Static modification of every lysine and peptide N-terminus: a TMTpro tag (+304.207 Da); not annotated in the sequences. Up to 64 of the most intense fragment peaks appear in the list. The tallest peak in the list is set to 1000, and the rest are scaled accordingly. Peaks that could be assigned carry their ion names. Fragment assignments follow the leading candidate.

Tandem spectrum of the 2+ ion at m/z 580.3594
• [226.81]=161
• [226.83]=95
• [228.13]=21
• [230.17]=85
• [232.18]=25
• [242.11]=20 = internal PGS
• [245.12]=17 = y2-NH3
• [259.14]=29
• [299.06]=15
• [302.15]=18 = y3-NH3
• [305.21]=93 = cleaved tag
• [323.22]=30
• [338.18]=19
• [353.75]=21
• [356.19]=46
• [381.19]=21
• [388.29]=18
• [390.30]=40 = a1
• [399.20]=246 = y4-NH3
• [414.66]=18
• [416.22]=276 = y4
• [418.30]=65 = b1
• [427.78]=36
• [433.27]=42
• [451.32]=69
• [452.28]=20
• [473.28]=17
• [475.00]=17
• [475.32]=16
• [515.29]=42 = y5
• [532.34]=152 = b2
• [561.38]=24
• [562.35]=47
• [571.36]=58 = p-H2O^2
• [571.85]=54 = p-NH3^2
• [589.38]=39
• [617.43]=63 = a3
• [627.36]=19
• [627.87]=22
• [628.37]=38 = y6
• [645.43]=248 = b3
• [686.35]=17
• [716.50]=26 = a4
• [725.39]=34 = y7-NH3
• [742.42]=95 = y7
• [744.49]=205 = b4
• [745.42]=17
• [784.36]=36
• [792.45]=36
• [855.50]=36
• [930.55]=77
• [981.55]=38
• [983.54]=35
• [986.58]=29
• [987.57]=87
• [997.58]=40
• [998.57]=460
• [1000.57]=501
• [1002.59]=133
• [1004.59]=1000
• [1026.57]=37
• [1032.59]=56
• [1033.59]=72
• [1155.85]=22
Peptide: LNLVPGSR
Assignment confidence: 0.95
Modified residues: only the fixed ones
Calculated monoisotopic mass: 1158.7045 Da
Precursor mass error: -0.3 ppm
Backbone bonds with an ion: 4 of 7
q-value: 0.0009
Stretches of unproven order: P5-R8

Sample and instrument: Proteins were digested with trypsin. Instrument of acquisition: Orbitrap Fusion Lumos.